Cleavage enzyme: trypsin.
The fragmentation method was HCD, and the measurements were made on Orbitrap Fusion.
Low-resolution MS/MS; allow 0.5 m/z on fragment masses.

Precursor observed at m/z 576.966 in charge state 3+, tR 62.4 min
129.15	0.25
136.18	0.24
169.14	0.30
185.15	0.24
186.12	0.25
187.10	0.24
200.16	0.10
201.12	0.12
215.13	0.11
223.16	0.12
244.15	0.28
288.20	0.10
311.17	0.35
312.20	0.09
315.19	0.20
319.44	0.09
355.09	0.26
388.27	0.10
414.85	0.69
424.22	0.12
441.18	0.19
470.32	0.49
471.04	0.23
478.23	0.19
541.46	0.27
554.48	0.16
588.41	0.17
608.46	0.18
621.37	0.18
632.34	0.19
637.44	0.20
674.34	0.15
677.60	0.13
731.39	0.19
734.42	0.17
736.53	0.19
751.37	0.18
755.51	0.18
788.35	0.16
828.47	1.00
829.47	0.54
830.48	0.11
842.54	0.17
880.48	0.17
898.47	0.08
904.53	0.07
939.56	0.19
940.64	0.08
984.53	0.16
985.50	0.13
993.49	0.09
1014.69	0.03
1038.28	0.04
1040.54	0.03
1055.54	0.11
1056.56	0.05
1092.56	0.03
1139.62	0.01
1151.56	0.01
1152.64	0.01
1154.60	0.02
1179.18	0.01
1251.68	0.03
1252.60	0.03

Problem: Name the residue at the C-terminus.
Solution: Lysine (K)

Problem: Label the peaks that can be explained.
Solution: y1-H2O at 129.15, Y immonium at 136.18, b2-NH3 at 169.14, b2 at 186.12, b3 at 315.19, y3 at 388.27, y7 2+ at 414.85, b4 at 478.23, y5 at 632.34, b6 at 674.34, y6 at 731.39, b7 at 788.35, y7 at 828.47, y7 M+1 at 829.47, y9 at 1055.54, y9 M+1 at 1056.56, y10 at 1154.60, y11 at 1251.68, y11 M+1 at 1252.60

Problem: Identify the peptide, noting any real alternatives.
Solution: NAEYPVNLPVEDIQK - 99%

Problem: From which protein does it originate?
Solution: MORC family CW-type zinc finger protein 3 (Morc3, F7BJB9), residues 390 to 404.

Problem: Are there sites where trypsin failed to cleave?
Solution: It has none.